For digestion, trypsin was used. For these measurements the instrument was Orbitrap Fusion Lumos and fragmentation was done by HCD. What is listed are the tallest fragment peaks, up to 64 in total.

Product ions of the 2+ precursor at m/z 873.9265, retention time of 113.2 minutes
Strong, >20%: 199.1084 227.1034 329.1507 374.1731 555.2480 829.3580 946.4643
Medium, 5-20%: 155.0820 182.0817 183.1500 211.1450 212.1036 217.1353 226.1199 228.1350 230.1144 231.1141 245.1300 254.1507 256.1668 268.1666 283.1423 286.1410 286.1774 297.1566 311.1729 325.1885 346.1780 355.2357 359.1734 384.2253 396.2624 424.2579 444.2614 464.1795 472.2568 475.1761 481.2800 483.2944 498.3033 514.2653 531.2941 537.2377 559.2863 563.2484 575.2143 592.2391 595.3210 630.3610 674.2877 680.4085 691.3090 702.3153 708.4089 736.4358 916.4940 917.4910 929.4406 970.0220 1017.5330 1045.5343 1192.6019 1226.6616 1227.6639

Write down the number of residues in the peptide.
15 amino acid residues.

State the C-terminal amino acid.
That is tyrosine (Y).

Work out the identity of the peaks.
182.0817 -> y1, 329.1507 -> y2, 555.2480 -> y4, 702.3153 -> y5, 256.1668 -> b3, 355.2357 -> b4, 483.2944 -> b5, 630.3610 -> b6, 946.4643 -> b9, 1045.5343 -> b10, 1192.6019 -> b11, 537.2377 -> y4-H2O, 929.4406 -> b9-NH3, 1017.5330 -> a10, 374.1731 -> internal-FPE, 384.2253 -> internal-GVVQ, 464.1795 -> internal-FSND

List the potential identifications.
VGVVQFSNDVFPEFY, 99%

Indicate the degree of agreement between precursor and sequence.
The theoretical m/z is 873.9223, which gives an error of +4.8 ppm.